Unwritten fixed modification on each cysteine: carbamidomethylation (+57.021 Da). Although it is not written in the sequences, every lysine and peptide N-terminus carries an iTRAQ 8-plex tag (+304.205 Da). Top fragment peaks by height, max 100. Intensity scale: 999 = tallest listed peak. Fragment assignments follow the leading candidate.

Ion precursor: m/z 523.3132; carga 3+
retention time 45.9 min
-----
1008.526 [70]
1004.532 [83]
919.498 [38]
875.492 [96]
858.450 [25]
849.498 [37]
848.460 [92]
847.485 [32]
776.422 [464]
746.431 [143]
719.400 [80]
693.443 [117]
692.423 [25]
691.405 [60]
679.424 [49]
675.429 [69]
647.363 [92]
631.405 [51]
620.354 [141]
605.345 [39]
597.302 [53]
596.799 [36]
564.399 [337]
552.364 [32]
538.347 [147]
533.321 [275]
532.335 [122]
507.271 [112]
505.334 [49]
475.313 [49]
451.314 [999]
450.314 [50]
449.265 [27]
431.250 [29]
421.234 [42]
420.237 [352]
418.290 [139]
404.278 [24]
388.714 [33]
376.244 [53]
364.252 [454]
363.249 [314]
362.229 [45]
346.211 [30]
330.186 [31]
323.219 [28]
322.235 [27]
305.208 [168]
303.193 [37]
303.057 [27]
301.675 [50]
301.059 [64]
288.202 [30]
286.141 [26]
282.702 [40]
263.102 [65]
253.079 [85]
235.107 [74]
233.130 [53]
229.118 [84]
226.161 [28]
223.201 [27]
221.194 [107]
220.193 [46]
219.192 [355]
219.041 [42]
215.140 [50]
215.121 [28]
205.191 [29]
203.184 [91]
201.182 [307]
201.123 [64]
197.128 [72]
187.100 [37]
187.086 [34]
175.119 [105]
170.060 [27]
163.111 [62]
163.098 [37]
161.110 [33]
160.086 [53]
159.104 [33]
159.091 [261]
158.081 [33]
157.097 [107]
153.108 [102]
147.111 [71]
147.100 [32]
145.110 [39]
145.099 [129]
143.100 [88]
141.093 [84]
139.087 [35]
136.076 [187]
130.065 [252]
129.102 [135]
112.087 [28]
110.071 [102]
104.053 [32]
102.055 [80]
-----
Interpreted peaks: 102.06 (Imm-E), 159.09 (Imm-W), 226.16 (y1²⁺), 282.70 (y2²⁺), 286.14 (GVE internal), 420.24 (b1), 451.31 (y1), 533.32 (b2), 564.40 (y2), 675.43 (y3-H2O), 691.41 (a3), 693.44 (y3), 719.40 (b3), 776.42 (b4), 875.49 (b5), 1004.53 (b6)
Suggested sequence: DLWGVEIK
Assignment confidence: 0.99
Close rivals: nothing close
Monoisotopic mass: 1566.9231 Da | Bonds covered: 7 of 7 | Precursor neutral mass: 1566.918 Da | Order not fixed by the main ion series: none

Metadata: The origin of the sample is Penaeus vannamei. Sample details: material: hepatopancreas; treatment: white spot syndrome virus infection; time: 12 h post infection. Protein digestion was performed with trypsin. The data come from Q Exactive HF.